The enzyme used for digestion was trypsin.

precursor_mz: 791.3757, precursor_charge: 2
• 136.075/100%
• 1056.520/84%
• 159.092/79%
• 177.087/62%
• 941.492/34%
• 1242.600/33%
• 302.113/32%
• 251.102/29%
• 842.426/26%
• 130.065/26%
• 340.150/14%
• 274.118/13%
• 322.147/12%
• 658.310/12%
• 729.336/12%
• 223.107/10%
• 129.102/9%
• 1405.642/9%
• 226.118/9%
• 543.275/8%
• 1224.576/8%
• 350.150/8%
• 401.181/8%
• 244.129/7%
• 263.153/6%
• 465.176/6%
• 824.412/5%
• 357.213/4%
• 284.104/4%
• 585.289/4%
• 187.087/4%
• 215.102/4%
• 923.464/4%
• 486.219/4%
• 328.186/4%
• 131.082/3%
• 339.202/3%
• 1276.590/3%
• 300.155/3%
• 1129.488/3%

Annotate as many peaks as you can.
177.087: y2 +SA
340.150: y3 +Y
244.129: b2 +DK
357.213: b3 +L
543.275: b5 +GE
658.310: b6 +D
729.336: b7 +A
842.426: b8 +L
941.492: b9 +V
1056.520: b10 +D
1242.600: b11 +W
226.118: b2-H2O
339.202: b3-H2O
824.412: b8-H2O
215.102: internal VD
223.107: internal YS-CO
251.102: internal YS
274.118: internal DW-CO
300.155: internal LGE
302.113: internal DW
328.186: internal LVD
350.150: internal WY
401.181: internal VDW
465.176: internal DWY
136.075: Y immonium
159.092: W immonium

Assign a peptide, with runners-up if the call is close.
#1 DKLGEDALVDWYSA [0.99]

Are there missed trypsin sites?
The missed-cleavage count is 1, with no cut after K2.

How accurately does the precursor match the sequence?
Theory gives m/z 791.3752; the error is then +0.6 ppm.